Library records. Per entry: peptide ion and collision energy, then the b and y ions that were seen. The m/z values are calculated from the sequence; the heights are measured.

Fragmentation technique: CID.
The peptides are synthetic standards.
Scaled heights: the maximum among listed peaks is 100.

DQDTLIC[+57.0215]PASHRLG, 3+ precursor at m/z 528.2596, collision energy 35
173.116	1	y3++
189.123	1	y2
244.093	10	b2
285.161	1	y5++
320.680	1	y6++
345.224	1	y3
359.120	4	b3
369.206	4	y7++
449.222	14	y8++
460.167	7	b4
482.283	2	y4
505.764	33	y9++
562.306	21	y10++
569.315	1	y5
573.251	3	b5
612.830	27	y11++
619.777	1	b11++
640.353	1	y6
670.343	100	y12++
686.336	2	b6
697.828	1	b12++
734.372	1	y13++
737.405	4	y7
754.370	1	b13++
846.366	1	b7
897.436	1	y8
943.419	1	b8
1010.520	1	y9
1014.456	1	b9
1123.604	1	y10

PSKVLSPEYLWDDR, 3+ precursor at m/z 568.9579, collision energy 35
175.119	4	y1
185.092	2	b2
203.090	1	y3++
263.173	1	b5++
290.146	22	y2
296.130	2	y4++
313.187	3	b3
352.672	6	y5++
355.216	2	b7++
405.173	22	y3
412.255	2	b4
419.737	15	b8++
434.203	4	y6++
498.725	1	y7++
501.269	27	b9++
525.340	14	b5
547.251	27	y8++
557.811	33	b10++
590.767	7	y9++
591.252	100	y4
612.372	21	b6
647.309	1	y10++
650.850	4	b11++
704.336	33	y5
708.364	25	b12++
709.424	2	b7
760.891	3	y12++
765.877	5	b13++
804.407	10	y13++
838.467	9	b8
867.400	19	y6
996.442	1	y7
1001.530	9	b9
1093.495	1	y8
1114.614	4	b10
1180.527	1	y9
1293.611	1	y10
1300.694	1	b11

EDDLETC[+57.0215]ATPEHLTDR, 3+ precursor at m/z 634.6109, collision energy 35
245.077	2	b2
290.146	1	y2
321.172	2	y5++
360.104	3	b3
385.693	1	y6++
391.194	4	y3
434.220	48	y7++
473.188	3	b4
484.743	33	y8++
504.278	6	y4
520.262	15	y9++
600.277	50	y10++
602.230	12	b5
641.337	5	y5
650.801	88	y11++
699.778	1	b12++
703.278	2	b6
715.322	100	y12++
756.320	1	b13++
770.379	1	y6
771.865	8	y13++
806.843	1	b14++
829.378	21	y14++
863.309	1	b7
864.357	2	b15++
867.432	7	y7
886.891	2	y15++
934.346	1	b8
968.480	1	y8
1035.394	1	b9
1039.517	2	y9
1132.446	1	b10
1199.547	1	y10
1261.489	1	b11

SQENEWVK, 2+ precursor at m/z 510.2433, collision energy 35
147.113	3	y1
216.098	32	b2
246.181	5	y2
281.155	1	y4++
338.177	1	y5++
345.140	8	b3
402.698	1	y6++
432.261	9	y3
459.183	2	b4
466.727	5	y7++
561.303	5	y4
588.226	4	b5
675.346	21	y5
774.305	4	b6
804.389	100	y6
873.374	17	b7
932.447	1	y7

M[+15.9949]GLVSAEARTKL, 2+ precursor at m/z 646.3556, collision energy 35
205.064	12	b2
260.197	2	y2
318.148	60	b3
359.216	1	y6++
361.245	4	y3
417.217	17	b4
438.251	2	y8++
466.237	1	b9++
487.785	5	y9++
504.249	3	b5
516.761	1	b10++
517.346	10	y4
544.327	8	y10++
572.838	3	y11++
575.286	3	b6
580.808	30	b11++
588.383	27	y5
704.328	6	b7
717.425	20	y6
775.365	3	b8
788.462	27	y7
875.495	100	y8
931.467	10	b9
974.563	61	y9
1032.514	10	b10
1087.647	2	y10
1144.668	2	y11
1160.609	1	b11

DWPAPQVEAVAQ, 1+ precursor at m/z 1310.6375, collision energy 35
388.219	1	y4
399.166	1	b3
470.203	1	b4
517.262	1	y5
567.256	1	b5
616.330	1	y6
695.315	9	b6
744.389	1	y7
794.383	8	b7
841.441	32	y8
912.479	1	y9
923.426	9	b8
994.463	18	b9
1009.531	70	y10
1093.531	100	b10
1164.568	80	b11
1195.611	9	y11

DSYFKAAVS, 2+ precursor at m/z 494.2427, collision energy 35
203.066	5	b2
205.118	3	y2
238.147	1	y5++
276.155	4	y3
321.150	2	b5++
347.193	3	y4
366.130	11	b3
392.187	7	b7++
393.213	20	y7++
436.729	11	y8++
441.721	100	b8++
475.287	46	y5
513.198	7	b4
622.356	51	y6
641.293	7	b5
712.330	4	b6
783.367	13	b7
785.419	6	y7
872.451	1	y8
882.436	40	b8

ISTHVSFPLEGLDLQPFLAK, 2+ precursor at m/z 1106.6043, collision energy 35
331.234	1	y3
439.230	4	b4
478.302	2	y4
538.298	17	b5
551.319	1	y10++
556.293	1	b10++
575.355	32	y5
625.330	9	b6
641.346	4	b12++
672.382	1	y12++
698.859	1	b13++
703.414	3	y6
755.401	11	b14++
772.399	29	b7
794.443	1	y14++
816.498	19	y7
819.430	1	b15++
869.452	2	b8
887.493	1	y16++
931.525	10	y8
941.491	2	b17++
956.022	10	y17++
982.536	5	b9
998.033	4	b18++
1044.609	4	y9
1050.062	2	y19++
1111.578	3	b10
1168.600	3	b11
1230.673	8	y11
1281.684	6	b12
1343.757	3	y12
1396.711	11	b13
1440.810	100	y13
1509.795	7	b14
1587.878	17	y14
1637.853	23	b15
1674.910	42	y15
1734.906	1	b16
1773.979	7	y16
1881.974	1	b17
1911.037	1	y17
1995.059	1	b18

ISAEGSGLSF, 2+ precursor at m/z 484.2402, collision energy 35
166.086	22	y1
201.123	5	b2
253.118	50	y2
272.160	5	b3
366.202	5	y3
401.203	47	b4
423.224	95	y4
458.225	13	b5
510.256	12	y5
545.257	100	b6
567.277	46	y6
602.278	6	b7
696.320	9	y7
715.362	60	b8
767.357	4	y8
802.394	40	b9
854.389	3	y9

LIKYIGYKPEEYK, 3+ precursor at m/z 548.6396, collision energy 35
178.139	1	b3++
220.113	1	y3++
227.175	5	b2
284.634	1	y4++
310.176	21	y2
316.213	1	b5++
333.161	2	y5++
355.270	1	b3
397.208	2	y6++
426.255	5	b7++
439.219	3	y3
478.740	1	y7++
490.302	3	b8++
507.251	5	y8++
518.334	5	b4
538.829	3	b9++
563.793	4	y9++
568.261	1	y4
603.350	2	b10++
631.418	4	b5
645.324	24	y10++
665.314	19	y5
667.871	21	b11++
688.439	2	b6
709.372	100	y11++
749.403	4	b12++
765.914	10	y12++
793.409	2	y6
851.503	10	b7
956.472	1	y7
979.598	2	b8
1013.494	1	y8
1126.578	1	y9
1289.641	1	y10

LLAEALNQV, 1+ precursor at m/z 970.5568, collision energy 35
298.213	2	b3
360.188	4	y3
427.255	7	b4
473.272	7	y4
498.292	24	b5
544.309	10	y5
611.376	44	b6
673.352	9	y6
725.419	27	b7
744.389	16	y7
853.478	100	b8
857.473	1	y8

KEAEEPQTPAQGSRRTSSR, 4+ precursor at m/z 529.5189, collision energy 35
165.095	1	b3++
175.095	2	y3++
175.119	2	y1
202.782	1	y5+++
254.816	1	y6+++
258.145	6	b2
262.151	1	y2
283.827	2	y7+++
294.137	1	b5++
302.834	1	y8+++
303.670	2	y5++
329.182	4	b3
342.664	5	b6++
345.520	1	y9+++
349.183	1	y3
369.199	2	y10+++
381.720	1	y6++
401.550	64	y11+++
406.693	5	b7++
435.232	13	y12+++
450.231	5	y4
453.747	3	y8++
457.217	5	b8++
458.225	10	b4
477.919	4	y13+++
503.915	2	b14+++
517.776	7	y9++
541.262	7	b10++
553.284	92	y15+++
553.295	92	y10++
555.948	4	b15+++
587.267	31	b5
589.631	2	b16+++
596.298	35	y16+++
601.821	88	y11++
605.291	9	b11++
606.332	2	y5
633.802	1	b12++
647.652	4	b18+++
652.345	55	y12++
684.320	4	b6
716.374	11	y13++
762.433	1	y6
764.901	100	y14++
812.378	14	b7
829.422	17	y15++
833.419	1	b15++
883.943	1	b16++
893.943	10	y16++
906.486	1	y8
913.426	6	b8
927.459	1	b17++
929.462	1	y17++
1010.479	1	b9
1081.516	1	b10
1266.596	1	b12
1353.628	1	b13

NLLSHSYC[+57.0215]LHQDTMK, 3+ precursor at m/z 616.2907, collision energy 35
190.104	1	y3++
228.134	7	b2
278.153	3	y2
283.158	2	b5++
341.218	12	b3
379.201	8	y3
380.176	5	y6++
408.206	7	b7++
428.250	4	b4
488.221	8	b8++
494.228	10	y4
516.734	12	y8++
565.309	3	b5
598.265	100	y9++
622.286	2	y5
641.781	6	y10++
652.341	4	b6
677.322	3	b11++
710.311	24	y11++
734.836	13	b12++
753.827	70	y12++
759.345	10	y6
785.359	3	b13++
810.369	79	y13++
815.405	25	b7
850.880	11	b14++
872.429	10	y7
975.435	1	b8
1032.460	1	y8
1088.519	2	b9
1195.523	1	y9
1282.555	1	y10